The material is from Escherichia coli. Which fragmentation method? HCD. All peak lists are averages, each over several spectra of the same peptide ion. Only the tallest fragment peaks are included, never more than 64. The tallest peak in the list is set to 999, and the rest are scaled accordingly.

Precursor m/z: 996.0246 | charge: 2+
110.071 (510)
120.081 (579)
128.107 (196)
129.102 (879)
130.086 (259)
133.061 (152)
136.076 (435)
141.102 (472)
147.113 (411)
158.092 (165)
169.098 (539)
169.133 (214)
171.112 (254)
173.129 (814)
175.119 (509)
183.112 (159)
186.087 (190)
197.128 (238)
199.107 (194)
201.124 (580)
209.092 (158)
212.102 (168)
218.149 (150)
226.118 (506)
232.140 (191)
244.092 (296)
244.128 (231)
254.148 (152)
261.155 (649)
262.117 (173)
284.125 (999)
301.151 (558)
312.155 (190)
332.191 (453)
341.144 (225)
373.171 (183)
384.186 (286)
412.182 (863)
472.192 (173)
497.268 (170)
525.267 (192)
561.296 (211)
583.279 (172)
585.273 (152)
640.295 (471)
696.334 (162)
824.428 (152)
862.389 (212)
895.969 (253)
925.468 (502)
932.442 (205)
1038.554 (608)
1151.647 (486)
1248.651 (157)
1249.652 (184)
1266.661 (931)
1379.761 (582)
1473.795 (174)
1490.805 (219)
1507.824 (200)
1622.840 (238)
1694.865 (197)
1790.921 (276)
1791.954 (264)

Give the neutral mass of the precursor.
Mass (neutral) 1990.035 Da, computed as (m/z − 1.00728) × 2.

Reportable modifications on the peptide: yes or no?
Yep: a sodium ion in place of a proton on D8.

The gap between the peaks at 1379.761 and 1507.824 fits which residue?
A residue mass of 128.059, that of glutamine (Q), matches the observed gap of 128.063.

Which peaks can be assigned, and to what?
[(147.113, "y(1) +K"), (261.155, "y(2) +N"), (332.191, "y(3) +A"), (561.296, "y(6) +AGT"), (1266.661, "y(13)"), (1379.761, "y(14) +I"), (1507.824, "y(15) +Q"), (1622.840, "y(16) +D"), (1790.921, "y(18) +PA"), (895.969, "y(18)^2"), (201.124, "b(2) +VT"), (862.389, "b(8)"), (129.102, "y(1)-H2O"), (130.086, "y(1)-NH3"), (244.128, "y(2)-NH3"), (1248.651, "y(13)-H2O"), (1249.652, "y(13)-NH3"), (1490.805, "y(15)-NH3"), (183.112, "b(2)-H2O"), (173.129, "a(2)"), (284.125, "internal PAD"), (301.151, "internal AGTA"), (412.182, "internal PADQ"), (525.267, "internal PADQI"), (1791.954, "y(18) isotope")]

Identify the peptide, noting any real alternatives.
VTPADQIDIITGALAGTANK with a sodium ion in place of a proton (+21.982 Da); the site is not settled
How sure: very high
Other contenders: none found

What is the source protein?
Acetylglutamate kinase (argB, P0A6C8), residues 67 to 86.

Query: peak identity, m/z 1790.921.
m/z 1790.921, ion y(18), the last 18 residues (PADQIDIITGALAGTANK), charge 1+.

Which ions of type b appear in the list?
b2 and b8.